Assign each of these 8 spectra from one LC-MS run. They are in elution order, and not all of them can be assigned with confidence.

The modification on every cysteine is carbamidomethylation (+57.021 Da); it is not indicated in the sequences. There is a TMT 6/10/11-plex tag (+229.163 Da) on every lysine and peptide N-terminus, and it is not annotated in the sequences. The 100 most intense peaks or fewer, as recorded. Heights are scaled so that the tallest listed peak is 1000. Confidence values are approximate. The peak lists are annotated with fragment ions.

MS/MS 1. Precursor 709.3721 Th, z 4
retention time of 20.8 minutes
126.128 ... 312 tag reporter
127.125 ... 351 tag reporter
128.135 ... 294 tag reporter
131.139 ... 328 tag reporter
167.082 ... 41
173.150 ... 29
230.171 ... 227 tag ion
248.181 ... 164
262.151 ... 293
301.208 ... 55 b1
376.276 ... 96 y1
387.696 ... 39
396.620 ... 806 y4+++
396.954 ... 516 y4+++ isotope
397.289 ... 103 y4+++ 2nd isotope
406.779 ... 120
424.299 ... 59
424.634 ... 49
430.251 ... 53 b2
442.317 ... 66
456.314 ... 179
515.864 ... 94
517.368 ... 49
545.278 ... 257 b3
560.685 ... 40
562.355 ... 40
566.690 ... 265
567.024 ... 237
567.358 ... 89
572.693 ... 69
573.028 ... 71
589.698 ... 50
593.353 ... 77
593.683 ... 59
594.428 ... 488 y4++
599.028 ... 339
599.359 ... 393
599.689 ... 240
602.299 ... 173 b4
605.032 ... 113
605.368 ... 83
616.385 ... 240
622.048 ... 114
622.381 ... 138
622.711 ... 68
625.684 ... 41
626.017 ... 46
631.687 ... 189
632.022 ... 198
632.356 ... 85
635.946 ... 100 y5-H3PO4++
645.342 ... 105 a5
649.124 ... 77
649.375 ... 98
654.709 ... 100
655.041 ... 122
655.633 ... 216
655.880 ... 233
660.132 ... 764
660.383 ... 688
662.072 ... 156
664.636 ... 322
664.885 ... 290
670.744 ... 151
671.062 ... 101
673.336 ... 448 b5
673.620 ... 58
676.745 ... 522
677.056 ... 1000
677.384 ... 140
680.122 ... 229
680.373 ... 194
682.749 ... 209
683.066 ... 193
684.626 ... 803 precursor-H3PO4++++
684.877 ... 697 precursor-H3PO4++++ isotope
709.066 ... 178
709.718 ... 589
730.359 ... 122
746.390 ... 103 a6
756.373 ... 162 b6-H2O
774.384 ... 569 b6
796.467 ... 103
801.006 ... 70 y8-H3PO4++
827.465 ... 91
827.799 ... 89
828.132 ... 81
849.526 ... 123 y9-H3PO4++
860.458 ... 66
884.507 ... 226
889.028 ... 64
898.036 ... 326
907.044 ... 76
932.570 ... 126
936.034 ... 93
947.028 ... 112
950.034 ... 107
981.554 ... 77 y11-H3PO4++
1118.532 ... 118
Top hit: AEDGATPS(ph)PSNET(ph)PKKK picked at isotope +1
Reliability: 90%
Next best: AEDGATPS(ph)PS(ph)NETPKKK picked at isotope +1 (5%)
The peaks do not settle the modification site.
Chemical formula: C105[13C]16H203N25[15N]4O43P2
Protein match: Myristoylated alanine-rich C-kinase substrate (MARCKS, P29966)
Location: 138-154

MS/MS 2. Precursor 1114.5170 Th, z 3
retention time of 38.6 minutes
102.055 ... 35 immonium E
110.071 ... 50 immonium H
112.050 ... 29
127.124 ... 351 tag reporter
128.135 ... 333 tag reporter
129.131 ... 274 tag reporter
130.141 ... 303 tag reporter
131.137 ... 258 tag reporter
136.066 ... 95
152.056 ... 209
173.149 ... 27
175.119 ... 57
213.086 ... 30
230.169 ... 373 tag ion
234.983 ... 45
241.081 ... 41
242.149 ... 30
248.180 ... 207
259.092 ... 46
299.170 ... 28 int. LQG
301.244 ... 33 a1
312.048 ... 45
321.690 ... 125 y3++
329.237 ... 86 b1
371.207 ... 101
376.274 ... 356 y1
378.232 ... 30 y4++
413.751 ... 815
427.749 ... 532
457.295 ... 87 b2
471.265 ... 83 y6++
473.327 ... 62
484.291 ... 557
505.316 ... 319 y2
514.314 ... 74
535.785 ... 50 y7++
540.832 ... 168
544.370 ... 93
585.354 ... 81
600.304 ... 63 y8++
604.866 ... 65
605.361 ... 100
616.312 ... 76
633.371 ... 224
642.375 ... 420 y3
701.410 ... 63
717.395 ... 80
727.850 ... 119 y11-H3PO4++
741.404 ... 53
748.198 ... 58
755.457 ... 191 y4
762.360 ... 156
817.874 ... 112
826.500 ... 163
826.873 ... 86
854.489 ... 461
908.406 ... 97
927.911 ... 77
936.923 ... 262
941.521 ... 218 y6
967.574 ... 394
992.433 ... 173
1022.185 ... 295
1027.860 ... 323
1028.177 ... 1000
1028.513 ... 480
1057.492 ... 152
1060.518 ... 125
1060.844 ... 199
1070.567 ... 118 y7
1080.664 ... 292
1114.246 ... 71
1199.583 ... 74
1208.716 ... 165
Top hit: VQS(ph)GM(ox)GLILQGYESGS(ph)EEEGEIHEK picked at isotope +1
Reliability: 45%
Next best: VQSGM(ox)GLILQGYES(ph)GS(ph)EEEGEIHEK picked at isotope +1 (25%); VQSGM(ox)GLILQGY(ph)ESGS(ph)EEEGEIHEK picked at isotope +1 (10%); VQS(ph)GM(ox)GLILQGYES(ph)GSEEEGEIHEK picked at isotope +1 (5%)
The peaks do not settle the modification site.
Protein match: Serine/threonine-protein kinase PRP4 homolog (PRP4K, Q13523)
Location: 129-153

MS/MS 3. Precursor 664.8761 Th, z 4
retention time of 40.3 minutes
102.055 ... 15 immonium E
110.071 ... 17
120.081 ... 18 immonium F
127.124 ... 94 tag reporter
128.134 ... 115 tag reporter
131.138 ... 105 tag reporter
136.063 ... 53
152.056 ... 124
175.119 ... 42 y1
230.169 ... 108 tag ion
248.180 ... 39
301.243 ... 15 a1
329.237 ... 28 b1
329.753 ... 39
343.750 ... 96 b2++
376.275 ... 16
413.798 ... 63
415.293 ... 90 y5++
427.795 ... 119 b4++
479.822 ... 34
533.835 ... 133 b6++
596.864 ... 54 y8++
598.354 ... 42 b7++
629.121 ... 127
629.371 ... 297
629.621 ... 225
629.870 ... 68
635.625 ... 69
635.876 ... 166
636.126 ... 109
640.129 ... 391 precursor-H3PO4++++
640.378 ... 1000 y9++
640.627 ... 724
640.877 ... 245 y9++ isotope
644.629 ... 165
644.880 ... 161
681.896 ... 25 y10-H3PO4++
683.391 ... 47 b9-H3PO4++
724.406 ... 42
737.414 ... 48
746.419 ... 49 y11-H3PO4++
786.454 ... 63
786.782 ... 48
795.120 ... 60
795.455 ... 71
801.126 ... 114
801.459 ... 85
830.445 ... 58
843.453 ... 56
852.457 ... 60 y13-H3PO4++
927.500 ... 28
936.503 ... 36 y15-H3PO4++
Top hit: VKPAPDET(ph)SFSEALLKR picked at isotope +1
Reliability: 50%
Next best: VKPAPDETS(ph)FSEALLKR picked at isotope +1 (45%)
The peaks do not settle the modification site.
Protein match: Interleukin enhancer-binding factor 2 (ILF2, Q12905)
Location: 44-60

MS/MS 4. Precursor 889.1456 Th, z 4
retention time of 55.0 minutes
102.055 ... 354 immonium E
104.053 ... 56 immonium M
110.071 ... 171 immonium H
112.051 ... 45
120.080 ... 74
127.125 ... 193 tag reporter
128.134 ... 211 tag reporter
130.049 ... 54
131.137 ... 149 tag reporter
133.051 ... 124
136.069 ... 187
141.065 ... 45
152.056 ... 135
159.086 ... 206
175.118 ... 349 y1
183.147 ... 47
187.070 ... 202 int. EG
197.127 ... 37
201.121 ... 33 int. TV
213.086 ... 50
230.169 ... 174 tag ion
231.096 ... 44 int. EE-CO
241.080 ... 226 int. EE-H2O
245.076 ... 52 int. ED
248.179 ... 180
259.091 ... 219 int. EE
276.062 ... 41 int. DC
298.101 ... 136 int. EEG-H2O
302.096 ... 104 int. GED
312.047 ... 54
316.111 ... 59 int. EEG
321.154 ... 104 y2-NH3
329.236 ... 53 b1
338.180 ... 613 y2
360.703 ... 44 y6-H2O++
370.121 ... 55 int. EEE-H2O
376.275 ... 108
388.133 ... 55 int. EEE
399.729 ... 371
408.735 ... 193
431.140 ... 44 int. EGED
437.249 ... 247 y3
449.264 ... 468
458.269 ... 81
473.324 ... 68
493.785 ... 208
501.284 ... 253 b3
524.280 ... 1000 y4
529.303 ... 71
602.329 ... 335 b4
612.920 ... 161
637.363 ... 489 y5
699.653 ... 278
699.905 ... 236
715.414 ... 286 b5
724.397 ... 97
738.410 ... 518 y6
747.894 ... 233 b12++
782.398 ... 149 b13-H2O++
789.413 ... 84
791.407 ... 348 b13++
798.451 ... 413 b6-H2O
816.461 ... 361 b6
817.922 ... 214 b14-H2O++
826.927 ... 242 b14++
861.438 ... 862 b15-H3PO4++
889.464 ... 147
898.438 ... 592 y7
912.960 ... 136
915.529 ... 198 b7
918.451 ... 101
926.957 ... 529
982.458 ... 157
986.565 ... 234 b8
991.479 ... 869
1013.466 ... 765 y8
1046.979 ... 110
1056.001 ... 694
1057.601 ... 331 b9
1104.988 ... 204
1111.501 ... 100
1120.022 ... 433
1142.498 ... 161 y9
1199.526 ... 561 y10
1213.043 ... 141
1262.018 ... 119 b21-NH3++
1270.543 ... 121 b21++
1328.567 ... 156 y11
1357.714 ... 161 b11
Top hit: VGDTITVAAWNHSAS(ph)M(ox)EEEGEDCTLSVYR picked at isotope +1
Reliability: 85%
Next best: VGDTITVAAWNHS(ph)ASM(ox)EEEGEDCTLSVYR picked at isotope +1 (15%)
The peaks do not settle the modification site.
Chemical formula: C143[13C]4H228N38[15N]O57PS2
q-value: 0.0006
Protein match: Leucine zipper protein 1 (LUZP1, Q86V48)
Location: 1009-1037

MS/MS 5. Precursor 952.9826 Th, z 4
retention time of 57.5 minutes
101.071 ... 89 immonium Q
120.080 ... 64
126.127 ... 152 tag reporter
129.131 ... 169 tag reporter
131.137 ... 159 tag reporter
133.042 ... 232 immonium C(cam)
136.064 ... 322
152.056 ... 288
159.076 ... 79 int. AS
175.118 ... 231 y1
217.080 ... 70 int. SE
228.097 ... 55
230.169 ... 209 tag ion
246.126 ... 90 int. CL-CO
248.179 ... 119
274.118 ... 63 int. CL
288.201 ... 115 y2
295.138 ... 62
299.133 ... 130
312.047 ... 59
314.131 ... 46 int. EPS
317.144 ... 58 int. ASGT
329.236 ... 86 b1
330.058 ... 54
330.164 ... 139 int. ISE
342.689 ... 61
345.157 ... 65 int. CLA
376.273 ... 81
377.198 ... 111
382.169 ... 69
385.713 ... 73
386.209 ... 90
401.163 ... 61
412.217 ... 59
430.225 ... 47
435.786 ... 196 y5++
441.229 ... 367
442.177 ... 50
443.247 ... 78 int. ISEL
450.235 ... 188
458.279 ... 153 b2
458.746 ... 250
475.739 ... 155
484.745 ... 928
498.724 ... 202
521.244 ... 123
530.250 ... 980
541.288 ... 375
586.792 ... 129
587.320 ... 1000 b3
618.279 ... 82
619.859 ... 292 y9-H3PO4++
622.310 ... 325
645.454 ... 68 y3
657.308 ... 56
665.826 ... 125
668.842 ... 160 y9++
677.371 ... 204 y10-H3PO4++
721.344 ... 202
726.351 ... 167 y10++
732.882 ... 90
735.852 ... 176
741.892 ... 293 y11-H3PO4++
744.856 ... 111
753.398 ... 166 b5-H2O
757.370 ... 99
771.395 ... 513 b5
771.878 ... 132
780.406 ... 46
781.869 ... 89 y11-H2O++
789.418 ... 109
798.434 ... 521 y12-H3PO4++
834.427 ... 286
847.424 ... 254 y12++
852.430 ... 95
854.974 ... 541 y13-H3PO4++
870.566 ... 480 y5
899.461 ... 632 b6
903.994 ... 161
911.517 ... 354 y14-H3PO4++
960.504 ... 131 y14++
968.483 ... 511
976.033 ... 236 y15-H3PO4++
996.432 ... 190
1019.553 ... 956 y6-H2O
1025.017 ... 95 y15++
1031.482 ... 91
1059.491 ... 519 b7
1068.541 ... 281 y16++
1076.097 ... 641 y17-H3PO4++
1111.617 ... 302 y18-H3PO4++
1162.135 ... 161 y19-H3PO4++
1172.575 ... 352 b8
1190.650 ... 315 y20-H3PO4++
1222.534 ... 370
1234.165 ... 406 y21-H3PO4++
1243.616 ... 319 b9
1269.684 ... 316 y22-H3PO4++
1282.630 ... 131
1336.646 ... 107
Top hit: VEEPSQCLASGTAISELIIEDNNAS(ph)PQKLR picked at isotope +1
Reliability: 99%
Chemical formula: C153[13C]8H270N41[15N]2O58PS
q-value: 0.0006
Protein match: Telomere-associated protein RIF1 (RIF1, Q5UIP0)
Location: 2120-2149

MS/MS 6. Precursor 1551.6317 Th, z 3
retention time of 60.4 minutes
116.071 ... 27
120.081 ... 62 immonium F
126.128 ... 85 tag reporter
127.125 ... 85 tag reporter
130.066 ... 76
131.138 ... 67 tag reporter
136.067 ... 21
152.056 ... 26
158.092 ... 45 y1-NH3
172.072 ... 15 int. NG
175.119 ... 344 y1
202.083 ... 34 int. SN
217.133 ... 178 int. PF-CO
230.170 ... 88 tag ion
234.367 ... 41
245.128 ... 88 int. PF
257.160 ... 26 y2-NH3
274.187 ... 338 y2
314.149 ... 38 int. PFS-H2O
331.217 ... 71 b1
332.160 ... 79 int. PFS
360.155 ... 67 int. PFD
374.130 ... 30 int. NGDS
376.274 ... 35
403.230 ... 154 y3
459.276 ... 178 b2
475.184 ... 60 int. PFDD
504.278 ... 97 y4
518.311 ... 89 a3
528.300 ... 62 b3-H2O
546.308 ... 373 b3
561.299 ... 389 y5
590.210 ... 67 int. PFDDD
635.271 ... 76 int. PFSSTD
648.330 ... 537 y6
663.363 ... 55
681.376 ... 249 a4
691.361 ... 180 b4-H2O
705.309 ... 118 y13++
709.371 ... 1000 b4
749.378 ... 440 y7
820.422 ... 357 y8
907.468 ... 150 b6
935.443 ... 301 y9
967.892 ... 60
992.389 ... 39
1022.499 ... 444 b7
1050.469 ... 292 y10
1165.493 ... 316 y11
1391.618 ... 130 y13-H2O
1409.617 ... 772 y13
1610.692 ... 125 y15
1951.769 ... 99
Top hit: TQSYPTDWS(ph)DDESNNPFSSTDANGDSNPFDDDATSGTEVR picked at isotope +2
Reliability: 20%
Next best: TQSYPTDWS(ph)DDESNNPFSSTDAN(deam)GDSNPFDDDATSGTEVR picked at isotope +1 (15%); TQSYPTDWSDDESNNPFS(ph)STDANGDSNPFDDDATSGTEVR picked at isotope +2 (15%); TQSYPTDWSDDESNNPFSS(ph)TDANGDSNPFDDDATSGTEVR picked at isotope +2 (15%)

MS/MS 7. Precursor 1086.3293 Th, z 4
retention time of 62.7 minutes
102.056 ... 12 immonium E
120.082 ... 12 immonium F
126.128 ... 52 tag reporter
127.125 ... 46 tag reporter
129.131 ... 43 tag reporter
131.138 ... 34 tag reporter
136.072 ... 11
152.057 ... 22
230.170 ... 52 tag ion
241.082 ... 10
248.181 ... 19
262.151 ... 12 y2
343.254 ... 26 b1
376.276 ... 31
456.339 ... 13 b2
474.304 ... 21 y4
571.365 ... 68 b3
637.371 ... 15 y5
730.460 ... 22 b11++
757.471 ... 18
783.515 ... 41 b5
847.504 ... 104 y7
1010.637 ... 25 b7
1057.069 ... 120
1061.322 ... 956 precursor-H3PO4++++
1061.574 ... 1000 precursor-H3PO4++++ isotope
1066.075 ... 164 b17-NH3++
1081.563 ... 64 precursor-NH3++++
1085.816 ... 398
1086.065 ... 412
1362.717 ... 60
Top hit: LLDLVVQPVPRPSQCSEFIQQSSMKS(ph)PLYLVSR picked at isotope +2
Reliability: 45%
Next best: LLDLVVQPVPRPS(ph)QCSEFIQQSSMKSPLYLVSR picked at isotope +2 (10%); LLDLVVQPVPRPSQCS(ph)EFIQQSSMKSPLYLVSR picked at isotope +2 (10%); LLDLVVQPVPRPSQCSEFIQQS(ph)SMKSPLYLVSR picked at isotope +2 (10%)
The peaks do not settle the modification site.

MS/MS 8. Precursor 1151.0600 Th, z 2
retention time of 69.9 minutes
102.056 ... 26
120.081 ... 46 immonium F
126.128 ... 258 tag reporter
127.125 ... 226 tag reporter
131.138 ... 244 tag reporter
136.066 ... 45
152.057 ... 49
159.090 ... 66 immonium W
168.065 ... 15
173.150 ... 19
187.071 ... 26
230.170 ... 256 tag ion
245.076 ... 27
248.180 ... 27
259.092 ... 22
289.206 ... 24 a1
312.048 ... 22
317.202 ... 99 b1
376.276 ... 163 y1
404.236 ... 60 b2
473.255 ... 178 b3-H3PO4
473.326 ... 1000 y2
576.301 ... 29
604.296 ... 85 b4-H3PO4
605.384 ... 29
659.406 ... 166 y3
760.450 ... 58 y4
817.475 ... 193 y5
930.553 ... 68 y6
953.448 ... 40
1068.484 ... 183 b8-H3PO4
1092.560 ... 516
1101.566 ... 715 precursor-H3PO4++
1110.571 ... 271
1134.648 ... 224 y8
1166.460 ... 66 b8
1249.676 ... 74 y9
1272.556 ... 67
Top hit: SSS(ph)MSYVDGFIGTWPK picked at isotope +1
Reliability: 75%
Next best: SSSMS(ph)YVDGFIGTWPK picked at isotope +1 (20%)
The peaks do not settle the modification site.
Protein match: Calmodulin-regulated spectrin-associated protein 2 (CAMSAP2, Q08AD1)
Location: 414-429

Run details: Sampled organism(s): Homo sapiens. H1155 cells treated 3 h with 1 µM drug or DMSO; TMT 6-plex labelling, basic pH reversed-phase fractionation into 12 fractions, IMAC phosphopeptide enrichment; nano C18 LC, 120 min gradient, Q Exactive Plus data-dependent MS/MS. Conditions of this sample: strain: NCI-H1155; material: cells; health: lung cancer cell line; dose: 1 µM; time: 3 h; extract: IMAC phosphopeptide enrichment; tmt channels: DMSO vehicle, foretinib, cabozantinib (duplicates each). Digestion enzyme: trypsin.